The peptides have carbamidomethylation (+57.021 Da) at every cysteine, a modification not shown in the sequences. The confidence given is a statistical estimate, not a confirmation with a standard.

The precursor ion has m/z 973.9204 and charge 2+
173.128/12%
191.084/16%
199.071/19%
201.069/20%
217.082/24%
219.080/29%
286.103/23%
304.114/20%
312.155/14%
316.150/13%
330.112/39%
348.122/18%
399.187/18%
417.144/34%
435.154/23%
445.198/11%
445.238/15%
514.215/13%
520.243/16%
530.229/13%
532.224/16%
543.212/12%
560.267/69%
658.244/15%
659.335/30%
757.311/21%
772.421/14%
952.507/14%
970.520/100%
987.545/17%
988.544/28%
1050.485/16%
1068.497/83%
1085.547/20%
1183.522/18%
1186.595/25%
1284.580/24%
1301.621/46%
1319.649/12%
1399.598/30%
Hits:
1. MSESLDT[Phospho]DPTLVN[Deamidated]SQTK 0.60
2. MSESLDT[Phospho]DPTLVNSQ[Deamidated]TK 0.05
Precursor neutral mass: 1945.826 Da
Marked peaks, taking the likeliest candidate: 970.520 (y9-H2O), 560.267 (y5-H2O), 1301.621 (y12-H3PO4), 330.112 (b3-H2O), 417.144 (b4-H2O), 1399.598 (y12), 659.335 (y6-H2O), 219.080 (b2), 1186.595 (y11-H3PO4), 1284.580 (y11), 217.082 (int. SE), 435.154 (b4), 286.103 (int. SES-H2O), 201.069 (b2-H2O), 1085.547 (y10-H2O), 304.114 (int. SES), 199.071 (int. SE-H2O), 348.122 (b3), 191.084 (a2), 445.238 (y4-H2O), 772.421 (y7-H2O), 530.229 (b5-H2O), 316.150 (int. SLD)

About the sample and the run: Organisms in this study: Homo sapiens and Doryteuthis pealeii. Proteins were subjected to digestion with trypsin. Instrument = Orbitrap Exploris 480; fragmentation = HCD.